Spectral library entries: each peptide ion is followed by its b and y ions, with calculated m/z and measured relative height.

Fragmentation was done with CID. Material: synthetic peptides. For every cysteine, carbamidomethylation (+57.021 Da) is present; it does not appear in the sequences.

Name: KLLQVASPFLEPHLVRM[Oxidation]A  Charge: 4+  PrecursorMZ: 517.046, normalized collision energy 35
<peaks>
• 839.46; 1 <y7>
• 742.40; 9 <y6>
• 740.47; 25 <b7>
• 730.92; 3 <b13^2+>
• 706.87; 54 <y12^2+>
• 663.36; 90 <y11^2+>
• 662.39; 4 <b12^2+>
• 659.38; 4 <b17^3+>
• 653.43; 15 <b6>
• 646.36; 2 <y17^3+>
• 614.83; 11 <y10^2+>
• 610.36; 3 <b16^3+>
• 608.67; 1 <y16^3+>
• 605.34; 27 <y5>
• 582.40; 17 <b5>
• 570.97; 1 <y15^3+>
• 549.34; 1 <b10^2+>
• 541.29; 15 <y9^2+>
• 495.26; 5 <y13^3+>
• 492.80; 5 <b9^2+>
• 492.26; 3 <y4>
• 487.61; 4 <b13^3+>
• 484.75; 7 <y8^2+>
• 483.33; 9 <b4>
• 471.58; 46 <y12^3+>
• 442.57; 100 <y11^3+>
• 420.23; 41 <y7^2+>
• 410.22; 6 <y10^3+>
• 371.71; 2 <y6^2+>
• 370.74; 24 <b7^2+>
• 355.27; 2 <b3>
• 327.22; 17 <b6^2+>
• 291.70; 3 <b5^2+>
• 242.19; 2 <b2>
</peaks>

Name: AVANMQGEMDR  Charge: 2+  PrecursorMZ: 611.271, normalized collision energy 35
<peaks>
• 1051.43; 52 <y9>
• 1047.42; 12 <b10>
• 980.39; 52 <y8>
• 932.40; 7 <b9>
• 866.35; 36 <y7>
• 801.36; 10 <b8>
• 735.31; 86 <y6>
• 672.31; 2 <b7>
• 607.25; 14 <y5>
• 575.75; 24 <y10^2+>
• 550.23; 14 <y4>
• 526.22; 100 <y9^2+>
• 490.70; 14 <y8^2+>
• 487.23; 29 <b5>
• 433.68; 7 <y7^2+>
• 421.19; 38 <y3>
• 356.19; 12 <b4>
• 290.15; 12 <y2>
• 242.15; 17 <b3>
• 175.12; 7 <y1>
</peaks>

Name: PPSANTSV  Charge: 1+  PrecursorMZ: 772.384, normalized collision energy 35
<peaks>
• 675.33; 100 <y7>
• 655.30; 39 <b7>
• 578.28; 2 <y6>
• 568.27; 34 <b6>
• 467.22; 47 <b5>
• 420.21; 4 <y4>
• 353.18; 34 <b4>
• 282.14; 21 <b3>
</peaks>

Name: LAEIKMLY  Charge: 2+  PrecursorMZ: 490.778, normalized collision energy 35
<peaks>
• 867.46; 15 <y7>
• 799.47; 66 <b7>
• 796.43; 100 <y6>
• 686.39; 11 <b6>
• 667.38; 33 <y5>
• 555.35; 8 <b5>
• 554.30; 24 <y4>
• 434.24; 4 <y7^2+>
• 427.26; 11 <b4>
• 426.21; 4 <y3>
• 400.24; 14 <b7^2+>
• 398.72; 12 <y6^2+>
• 314.17; 17 <b3>
• 295.17; 8 <y2>
• 185.13; 39 <b2>
• 182.08; 42 <y1>
</peaks>

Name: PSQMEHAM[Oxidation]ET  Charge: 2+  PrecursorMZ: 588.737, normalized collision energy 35
<peaks>
• 1079.41; 7 <y9>
• 1057.41; 2 <b9>
• 992.38; 7 <y8>
• 928.37; 15 <b8>
• 864.32; 9 <y7>
• 781.33; 16 <b7>
• 733.28; 5 <y6>
• 710.29; 19 <b6>
• 604.24; 17 <y5>
• 573.23; 14 <b5>
• 540.21; 10 <y9^2+>
• 529.21; 100 <b9^2+>
• 467.18; 5 <y4>
• 464.69; 17 <b8^2+>
• 444.19; 6 <b4>
• 432.66; 2 <y7^2+>
• 396.14; 9 <y3>
• 391.17; 3 <b7^2+>
• 355.65; 3 <b6^2+>
• 313.15; 5 <b3>
• 249.11; 3 <y2>
• 185.09; 2 <b2>
</peaks>

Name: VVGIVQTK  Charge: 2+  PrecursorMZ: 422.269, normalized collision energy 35
<peaks>
• 744.46; 3 <y7>
• 645.39; 100 <y6>
• 588.37; 2 <y5>
• 475.29; 16 <y4>
• 468.32; 1 <b5>
• 376.22; 2 <y3>
• 372.73; 2 <y7^2+>
• 369.25; 9 <b4>
• 256.17; 2 <b3>
• 199.14; 27 <b2>
</peaks>